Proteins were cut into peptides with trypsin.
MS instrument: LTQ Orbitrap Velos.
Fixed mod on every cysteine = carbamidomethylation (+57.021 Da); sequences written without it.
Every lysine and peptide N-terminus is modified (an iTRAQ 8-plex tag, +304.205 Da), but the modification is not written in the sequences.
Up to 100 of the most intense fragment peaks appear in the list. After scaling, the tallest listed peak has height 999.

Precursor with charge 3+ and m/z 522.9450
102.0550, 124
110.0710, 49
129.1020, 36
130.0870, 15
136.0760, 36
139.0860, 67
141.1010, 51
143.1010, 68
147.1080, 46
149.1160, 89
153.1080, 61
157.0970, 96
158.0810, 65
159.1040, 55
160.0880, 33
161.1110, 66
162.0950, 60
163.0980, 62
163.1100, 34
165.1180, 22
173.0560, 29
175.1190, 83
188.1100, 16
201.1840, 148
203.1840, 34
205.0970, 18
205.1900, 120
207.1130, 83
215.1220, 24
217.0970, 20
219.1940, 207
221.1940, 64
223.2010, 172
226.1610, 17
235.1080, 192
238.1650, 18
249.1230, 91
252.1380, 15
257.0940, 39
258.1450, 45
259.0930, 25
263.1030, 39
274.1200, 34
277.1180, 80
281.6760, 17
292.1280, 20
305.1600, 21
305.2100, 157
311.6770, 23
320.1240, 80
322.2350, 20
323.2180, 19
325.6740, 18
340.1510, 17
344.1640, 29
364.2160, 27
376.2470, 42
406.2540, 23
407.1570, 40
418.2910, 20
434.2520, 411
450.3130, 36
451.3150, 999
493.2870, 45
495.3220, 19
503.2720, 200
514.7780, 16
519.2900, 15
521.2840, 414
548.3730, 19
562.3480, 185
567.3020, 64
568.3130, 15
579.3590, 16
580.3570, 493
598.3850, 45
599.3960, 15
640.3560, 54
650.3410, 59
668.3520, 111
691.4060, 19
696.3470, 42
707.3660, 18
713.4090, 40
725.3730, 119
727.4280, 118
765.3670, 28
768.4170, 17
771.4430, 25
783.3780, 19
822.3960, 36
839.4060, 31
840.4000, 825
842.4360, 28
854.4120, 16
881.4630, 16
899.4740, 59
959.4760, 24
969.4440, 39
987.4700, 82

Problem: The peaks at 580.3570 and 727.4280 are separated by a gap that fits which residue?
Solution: That is a gap of 147.0710, so it matches phenylalanine (F) (residue mass 147.0684).

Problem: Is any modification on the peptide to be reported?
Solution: None to report.

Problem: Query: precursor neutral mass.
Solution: (m/z − 1.00728) × 3 = 1565.813 Da.

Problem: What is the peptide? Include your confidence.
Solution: ESFGDFEK
Assignment confidence: 0.99

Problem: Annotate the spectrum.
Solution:
451.3150 → y(1)
840.4000 → b(5)
580.3570 → y(2)
521.2840 → b(2)
434.2520 → b(1)
503.2720 → b(2)-H2O
235.1080 → internal SF
562.3480 → y(2)-H2O
305.2100 → tag ion
102.0550 → Imm-E
725.3730 → b(4)
727.4280 → y(3)
668.3520 → b(3)
249.1230 → internal FE-CO
207.1130 → internal SF-CO
987.4700 → b(6)
277.1180 → internal FE
320.1240 → internal FGD
650.3410 → b(3)-H2O
899.4740 → y(5)
640.3560 → a(3)
493.2870 → a(2)
407.1570 → internal SFGD
263.1030 → internal DF
822.3960 → b(5)-H2O
173.0560 → internal GD
364.2160 → y(3)++
959.4760 → a(6)
406.2540 → a(1)
292.1280 → internal SFG
217.0970 → internal SF-H2O
205.0970 → internal FG
707.3660 → b(4)-H2O
281.6760 → y(2)-H2O++
226.1610 → y(1)++
881.4630 → y(5)-H2O

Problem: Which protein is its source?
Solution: Superoxide dismutase (mnsod, D7F7Y5), residues 117 to 124.

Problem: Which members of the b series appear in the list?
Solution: b1, b2, b3, b4, b5 and b6.

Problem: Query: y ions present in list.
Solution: y1, y2, y3 and y5.

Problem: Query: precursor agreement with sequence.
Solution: -3.5 ppm, based on a calculated m/z of 522.9468.